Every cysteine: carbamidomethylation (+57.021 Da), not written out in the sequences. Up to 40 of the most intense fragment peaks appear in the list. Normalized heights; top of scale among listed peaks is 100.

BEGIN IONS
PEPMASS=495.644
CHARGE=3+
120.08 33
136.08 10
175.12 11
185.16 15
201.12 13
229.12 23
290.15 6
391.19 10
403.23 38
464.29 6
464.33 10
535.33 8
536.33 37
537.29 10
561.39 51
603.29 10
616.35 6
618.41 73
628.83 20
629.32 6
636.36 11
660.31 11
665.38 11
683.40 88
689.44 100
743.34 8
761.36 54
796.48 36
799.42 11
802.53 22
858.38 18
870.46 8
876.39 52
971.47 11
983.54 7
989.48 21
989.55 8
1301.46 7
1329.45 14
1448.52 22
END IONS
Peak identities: immonium F (120.08); y4+ (464.33); b5+ (536.33); y5+ (561.39); y6+ (618.41); b6-H2O+ (665.38); b6+ (683.40); y7+ (689.44); b7+ (796.48); y8+ (802.53)
Suggested sequence: K(+8)QGTIFLAGPPLVK(+8) - 0.90
Mods: a heavy SILAC label on K1 and a heavy SILAC label on K14
Monoisotopic mass: 1483.9097 Da
Explained intensity: 50%
Bond coverage: 6 of 13
Organism: Homo sapiens
Measured neutral mass: 1483.910 Da

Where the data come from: Organism: Homo sapiens. Experimental condition: strain: Jurkat T cells with heavy-labelled Raji B cells; material: PD-1-OST affinity-purified complexes from cell lysate; extract: Strep-Tactin affinity purification. Cleaved with trypsin. Acquired on Orbitrap Fusion Lumos. Multiply charged fragments may be listed at their singly charged m/z, since the data were charge-deconvoluted.